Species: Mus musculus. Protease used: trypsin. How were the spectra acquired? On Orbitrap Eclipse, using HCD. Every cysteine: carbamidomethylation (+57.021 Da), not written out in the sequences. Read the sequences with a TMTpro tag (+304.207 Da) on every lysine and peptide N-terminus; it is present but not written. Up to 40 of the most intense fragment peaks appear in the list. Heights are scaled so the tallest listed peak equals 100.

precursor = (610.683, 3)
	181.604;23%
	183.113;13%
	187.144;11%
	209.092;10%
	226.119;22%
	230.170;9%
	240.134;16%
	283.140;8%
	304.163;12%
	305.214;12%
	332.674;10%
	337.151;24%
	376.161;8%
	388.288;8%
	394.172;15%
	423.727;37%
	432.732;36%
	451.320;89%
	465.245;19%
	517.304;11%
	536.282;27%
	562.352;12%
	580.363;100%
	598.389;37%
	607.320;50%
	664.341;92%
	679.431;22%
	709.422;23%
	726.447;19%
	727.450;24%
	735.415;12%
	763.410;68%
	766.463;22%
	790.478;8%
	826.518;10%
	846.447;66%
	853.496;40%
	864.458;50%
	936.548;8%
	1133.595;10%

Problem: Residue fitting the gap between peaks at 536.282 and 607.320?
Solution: gap=71.038; residue=alanine (A); residue mass=71.037

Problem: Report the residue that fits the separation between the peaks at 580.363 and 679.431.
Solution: The distance between the peaks is 99.068, which fits the residue mass of valine (V), 99.068.

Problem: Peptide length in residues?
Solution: Residue count: 12.

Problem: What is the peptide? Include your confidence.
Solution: CAAGVTISSVEK
Match confidence: high, 99%
Close rivals: n/a

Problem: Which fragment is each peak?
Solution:
intact tag 305.214
y1 451.320
b1 465.245
b2 536.282
y2-H2O 562.352
y2 580.363
b3 607.320
b4 664.341
y3 679.431
a5 735.415
b5 763.410
y4 766.463
b6-H2O 846.447
y5 853.496
b6 864.458
b9-H2O 1133.595

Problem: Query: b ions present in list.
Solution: b1, b2, b3, b4, b5 and b6.

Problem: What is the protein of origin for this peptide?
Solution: Pyrroline-5-carboxylate reductase 2 (Pycr2, Q922Q4), residues 95 to 106.